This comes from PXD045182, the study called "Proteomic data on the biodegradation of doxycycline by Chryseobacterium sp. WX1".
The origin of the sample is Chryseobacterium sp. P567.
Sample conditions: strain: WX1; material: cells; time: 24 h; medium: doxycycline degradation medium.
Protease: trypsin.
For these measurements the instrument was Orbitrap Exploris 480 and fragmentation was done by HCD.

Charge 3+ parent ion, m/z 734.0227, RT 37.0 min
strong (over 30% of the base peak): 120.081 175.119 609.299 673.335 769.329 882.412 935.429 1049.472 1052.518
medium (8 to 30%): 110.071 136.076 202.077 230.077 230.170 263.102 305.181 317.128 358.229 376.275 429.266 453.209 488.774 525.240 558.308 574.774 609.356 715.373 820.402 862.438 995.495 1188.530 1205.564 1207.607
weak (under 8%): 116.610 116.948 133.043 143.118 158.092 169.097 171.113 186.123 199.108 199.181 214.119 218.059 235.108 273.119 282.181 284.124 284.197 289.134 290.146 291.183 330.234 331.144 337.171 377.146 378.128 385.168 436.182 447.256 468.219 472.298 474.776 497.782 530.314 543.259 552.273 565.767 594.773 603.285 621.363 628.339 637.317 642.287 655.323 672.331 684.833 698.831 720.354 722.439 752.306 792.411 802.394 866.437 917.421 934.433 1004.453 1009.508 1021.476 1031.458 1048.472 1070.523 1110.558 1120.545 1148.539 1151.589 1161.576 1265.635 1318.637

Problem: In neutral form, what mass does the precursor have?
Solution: 2199.046 Da, calculated as (m/z − 1.00728) × 3.

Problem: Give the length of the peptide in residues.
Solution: 17 residues.

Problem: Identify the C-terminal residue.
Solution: Arginine, R.

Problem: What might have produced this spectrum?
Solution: (+229.16)-QAEDFDNVGLLC(+57.02)GVYDR
Confidence in the match: near certain

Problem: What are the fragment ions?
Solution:
1052.518: y_9
673.335: b_4
1049.472: b_7
769.329: y_6
935.429: b_6
120.081: F immonium
882.412: y_7
175.119: y_1
609.299: y_5
558.308: b_3
1205.564: b_9
820.402: b_5
453.209: y_3
230.170: intact tag
429.266: b_2
358.229: b_1
136.076: Y immonium
995.495: y_8
317.128: int(C(+57.02)GV)
263.102: int(DF)
230.077: int(DN)
1188.530: b_9-NH3
1021.476: a_7
436.182: y_3-NH3
1148.539: b_8
655.323: b_4-H2O
143.118: int(GL-CO)
1151.589: y_10
1031.458: b_7-H2O
552.273: y_4
235.108: int(DF-CO)
752.306: y_6-NH3
290.146: y_2
133.043: C(cam) immonium
171.113: int(GL)
273.119: y_2-NH3
214.119: int(NV)
186.123: int(NV-CO)
1318.637: b_10
378.128: int(DFD)
218.059: int(C(+57.02)G)
377.146: int(FDN)
385.168: y_6^2
158.092: y_1-NH3
792.411: a_5
530.314: a_3
1265.635: y_11
331.144: int(LC(+57.02)G)
917.421: b_6-H2O
330.234: a_1
1120.545: a_8
284.197: int(GLL)
802.394: b_5-H2O